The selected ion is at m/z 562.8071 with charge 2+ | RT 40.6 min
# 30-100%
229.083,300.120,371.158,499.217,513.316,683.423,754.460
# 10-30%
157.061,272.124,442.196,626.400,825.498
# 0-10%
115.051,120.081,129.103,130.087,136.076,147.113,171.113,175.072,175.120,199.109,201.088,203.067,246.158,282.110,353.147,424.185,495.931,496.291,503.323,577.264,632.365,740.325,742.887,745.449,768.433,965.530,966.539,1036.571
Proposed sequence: (ac)-EQAAGLAAVPR (prob. 0.99)
Calculated monoisotopic mass: 1123.5986 Da; Matched intensity: 76%; Backbone bonds with an ion: 6 of 10; Source protein: Cancer/testis antigen 47A (CT47A1, Q5JQC4); Location: 67-77; Organism: Homo sapiens; Neutral mass: 1123.600 Da
Ion assignments: 171.113 -> internal GL, 175.120 -> y1, 272.124 -> a2, 282.110 -> b2-H2O, 300.120 -> b2, 353.147 -> b3-H2O, 371.158 -> b3, 424.185 -> b4-H2O, 442.196 -> b4, 496.291 -> y5-NH3, 499.217 -> b5, 513.316 -> y5, 626.400 -> y6, 683.423 -> y7, 754.460 -> y8, 825.498 -> y9

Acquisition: This sample is of Homo sapiens origin. These are HCD spectra.